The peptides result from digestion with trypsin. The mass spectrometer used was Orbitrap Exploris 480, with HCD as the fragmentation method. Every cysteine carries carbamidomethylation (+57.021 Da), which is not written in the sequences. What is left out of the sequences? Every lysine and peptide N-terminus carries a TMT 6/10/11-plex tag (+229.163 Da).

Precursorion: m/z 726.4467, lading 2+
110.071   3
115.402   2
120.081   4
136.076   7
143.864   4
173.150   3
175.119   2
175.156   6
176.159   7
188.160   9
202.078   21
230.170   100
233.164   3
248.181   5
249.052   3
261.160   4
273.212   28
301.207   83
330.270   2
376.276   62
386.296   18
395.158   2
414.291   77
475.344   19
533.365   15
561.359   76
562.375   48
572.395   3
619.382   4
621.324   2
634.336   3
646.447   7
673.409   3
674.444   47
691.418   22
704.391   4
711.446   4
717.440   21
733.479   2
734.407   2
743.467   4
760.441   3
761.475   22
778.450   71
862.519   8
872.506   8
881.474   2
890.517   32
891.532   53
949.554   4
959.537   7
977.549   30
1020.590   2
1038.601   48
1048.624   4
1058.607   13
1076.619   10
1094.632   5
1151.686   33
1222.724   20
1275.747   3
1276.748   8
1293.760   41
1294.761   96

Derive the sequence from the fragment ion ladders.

The precursor's neutral mass is 1450.879 Da, given m/z 726.4467 and charge 2+.

y series, C-terminal end first, starting from the mass of water plus a proton (19.018):
y1 376.276: +357.258 = K(+229.16)
y2 475.344: +99.068 = V
y3 562.375: +87.031 = S
y4 691.418: +129.043 = E
y5 778.450: +87.032 = S
y6 891.532: +113.082 = L/I
y7 1038.601: +147.069 = F
y8 1151.686: +113.085 = L/I
From the last y ion to the whole peptide (MH+): 300.20 = A with the terminal +229.16

From the N-terminus, the b series, with one proton (1.007) as its origin:
b1 301.207: +300.200 = A with the terminal +229.16
b2 414.291: +113.084 = L/I
b3 561.359: +147.068 = F
b4 674.444: +113.085 = L/I
b5 761.475: +87.031 = S
b6 890.517: +129.042 = E
b7 977.549: +87.032 = S
b8 1076.619: +99.070 = V
From: last b ion; to: whole peptide (MH+ - H2O); difference: 357.26 = K(+229.16)

Record: peptide ALFLSESVK, matched; mass 1450.880 Da, calculated. Caveat: nothing in these steps tells L from I.

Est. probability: 0.99
Identified fragments: 376.276 [y1] | 475.344 [y2] | 562.375 [y3] | 691.418 [y4] | 778.450 [y5] | 891.532 [y6] | 1038.601 [y7] | 1151.686 [y8] | 301.207 [b1] | 414.291 [b2] | 561.359 [b3] | 674.444 [b4] | 761.475 [b5] | 890.517 [b6] | 977.549 [b7] | 1076.619 [b8] | 673.409 [y4-H2O] | 760.441 [y5-H2O] | 1020.590 [y7-H2O] | 743.467 [b5-H2O] | 872.506 [b6-H2O] | 959.537 [b7-H2O] | 1058.607 [b8-H2O] | 273.212 [a1] | 386.296 [a2] | 533.365 [a3] | 646.447 [a4] | 733.479 [a5] | 862.519 [a6] | 949.554 [a7] | 1048.624 [a8] | 717.440 [p-H2O++] | 233.164 [internal-LF-CO] | 261.160 [internal-LF] | 120.081 [imm. F] | 230.170 [tag ion]